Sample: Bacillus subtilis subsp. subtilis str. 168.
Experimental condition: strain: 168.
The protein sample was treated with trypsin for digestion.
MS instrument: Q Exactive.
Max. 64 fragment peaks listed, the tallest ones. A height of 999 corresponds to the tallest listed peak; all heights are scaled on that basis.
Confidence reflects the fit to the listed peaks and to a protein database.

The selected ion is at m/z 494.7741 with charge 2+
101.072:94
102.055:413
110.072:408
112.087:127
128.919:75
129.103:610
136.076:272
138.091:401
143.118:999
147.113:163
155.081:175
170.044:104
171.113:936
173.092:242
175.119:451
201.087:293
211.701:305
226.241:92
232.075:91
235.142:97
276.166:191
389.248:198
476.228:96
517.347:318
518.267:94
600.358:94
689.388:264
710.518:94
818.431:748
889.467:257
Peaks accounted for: 175.119 (y1) | 276.166 (y2) | 389.248 (y3) | 517.347 (y4) | 689.388 (y6) | 818.431 (y7) | 889.467 (y8) | 171.113 (b2) | 143.118 (a2) | 173.092 (int(AE-CO)) | 201.087 (int(AE)) | 102.055 (imm E) | 112.087 (imm R-NH3)
First choice: VAEGDKITR
P(correct): 99%
Chemical formula: C41H73N13O15
Share of listed intensity explained: 62%
Cleavages seen: 7 of 8
Protein match: DNA-directed RNA polymerase subunit beta' (rpoC, P37871)
Position in protein: 1012-1020
Neutral mass: 987.534 Da
Order taken from the database: G4-D5